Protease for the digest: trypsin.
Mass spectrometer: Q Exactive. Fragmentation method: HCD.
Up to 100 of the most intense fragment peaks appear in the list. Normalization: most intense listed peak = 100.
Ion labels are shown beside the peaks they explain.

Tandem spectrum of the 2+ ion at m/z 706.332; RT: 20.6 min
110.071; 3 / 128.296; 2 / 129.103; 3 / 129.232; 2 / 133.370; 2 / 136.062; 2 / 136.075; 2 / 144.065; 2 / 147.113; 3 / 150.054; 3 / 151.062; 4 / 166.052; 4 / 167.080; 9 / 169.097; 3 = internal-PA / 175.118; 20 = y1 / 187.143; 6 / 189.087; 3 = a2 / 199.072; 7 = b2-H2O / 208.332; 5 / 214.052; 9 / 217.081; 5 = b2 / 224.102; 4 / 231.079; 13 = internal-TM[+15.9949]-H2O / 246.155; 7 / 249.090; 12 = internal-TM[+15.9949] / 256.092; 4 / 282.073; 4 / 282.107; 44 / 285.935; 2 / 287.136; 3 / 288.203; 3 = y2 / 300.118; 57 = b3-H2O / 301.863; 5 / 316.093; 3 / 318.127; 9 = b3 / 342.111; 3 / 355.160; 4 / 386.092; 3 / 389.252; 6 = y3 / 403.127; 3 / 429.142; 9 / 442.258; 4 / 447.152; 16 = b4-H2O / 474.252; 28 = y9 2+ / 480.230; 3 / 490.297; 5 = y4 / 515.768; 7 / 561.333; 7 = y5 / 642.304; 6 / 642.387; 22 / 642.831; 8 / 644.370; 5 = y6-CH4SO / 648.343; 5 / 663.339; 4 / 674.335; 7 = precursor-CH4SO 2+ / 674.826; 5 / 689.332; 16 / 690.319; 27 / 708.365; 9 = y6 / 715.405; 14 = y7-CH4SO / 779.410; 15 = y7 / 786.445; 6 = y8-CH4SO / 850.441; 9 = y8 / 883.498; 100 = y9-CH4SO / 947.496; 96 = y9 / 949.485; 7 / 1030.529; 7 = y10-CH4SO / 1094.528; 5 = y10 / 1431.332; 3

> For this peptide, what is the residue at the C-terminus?
The residue is arginine (R).

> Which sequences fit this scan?
  DTTM[+15.9949]PAAM[+15.9949]ATTLR [confident]

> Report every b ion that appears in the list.
b2 and b3.

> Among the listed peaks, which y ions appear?
y1, y2, y3, y4, y5, y6, y7, y8, y9 and y10.

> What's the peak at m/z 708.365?
The ion y6 accounts for m/z 708.365: the last 6 residues (MATTLR), charge 1+.

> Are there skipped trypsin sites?
Count: 0.